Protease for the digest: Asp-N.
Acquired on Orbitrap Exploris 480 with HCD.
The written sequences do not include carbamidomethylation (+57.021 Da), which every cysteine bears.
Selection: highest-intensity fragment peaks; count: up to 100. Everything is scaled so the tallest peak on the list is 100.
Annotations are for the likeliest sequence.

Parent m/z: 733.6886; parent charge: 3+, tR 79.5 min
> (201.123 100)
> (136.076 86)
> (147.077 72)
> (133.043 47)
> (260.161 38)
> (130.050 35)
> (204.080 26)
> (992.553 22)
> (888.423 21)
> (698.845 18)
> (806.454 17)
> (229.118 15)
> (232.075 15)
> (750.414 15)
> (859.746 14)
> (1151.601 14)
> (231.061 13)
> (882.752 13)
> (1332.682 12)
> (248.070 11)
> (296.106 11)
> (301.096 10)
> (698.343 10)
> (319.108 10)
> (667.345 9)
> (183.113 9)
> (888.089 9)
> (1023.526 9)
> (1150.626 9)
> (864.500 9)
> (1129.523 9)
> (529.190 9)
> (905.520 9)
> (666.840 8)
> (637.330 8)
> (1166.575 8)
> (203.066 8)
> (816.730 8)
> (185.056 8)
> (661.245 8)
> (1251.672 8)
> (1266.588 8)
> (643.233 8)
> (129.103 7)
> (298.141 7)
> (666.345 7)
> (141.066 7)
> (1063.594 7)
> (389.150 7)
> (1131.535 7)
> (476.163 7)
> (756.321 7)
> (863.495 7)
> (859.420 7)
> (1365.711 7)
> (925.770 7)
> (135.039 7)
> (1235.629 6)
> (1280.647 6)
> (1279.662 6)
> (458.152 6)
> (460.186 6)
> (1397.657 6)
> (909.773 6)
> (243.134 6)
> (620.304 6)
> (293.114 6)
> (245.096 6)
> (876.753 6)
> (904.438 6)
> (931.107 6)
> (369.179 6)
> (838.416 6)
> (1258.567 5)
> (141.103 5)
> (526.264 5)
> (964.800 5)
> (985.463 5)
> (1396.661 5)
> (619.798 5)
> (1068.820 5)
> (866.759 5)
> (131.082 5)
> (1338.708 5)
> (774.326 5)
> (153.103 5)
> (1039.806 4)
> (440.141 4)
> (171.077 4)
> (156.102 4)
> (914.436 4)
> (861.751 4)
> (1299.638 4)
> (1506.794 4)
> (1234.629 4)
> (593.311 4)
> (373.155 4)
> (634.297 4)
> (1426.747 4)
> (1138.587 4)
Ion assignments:
  147.077 y1
  260.161 y2
  806.454 y6
  905.520 y7
  992.553 y8
  1063.594 y9
  1150.626 y10
  1251.672 y11
  1338.708 y12
  231.061 b2
  476.163 b5
  661.245 b8
  774.326 b9
  130.050 y1-NH3
  243.134 y2-NH3
  458.152 b5-H2O
  529.190 b6-H2O
  643.233 b8-H2O
  756.321 b9-H2O
  203.066 a2
  136.076 imm(Y)
Shortlist:
1. DDSGTAGGISSTSASVNRYILQ (prob. 0.99)
Elemental formula: C90H147N27O37 | Calculated mass: 2198.0451 Da | Precursor mass error: -0.5 ppm | Backbone bonds with an ion: 13 of 21 | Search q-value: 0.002 | Precursor neutral mass: 2198.044 Da | Order taken from the database: S3-T5, A6-G8, N17-I20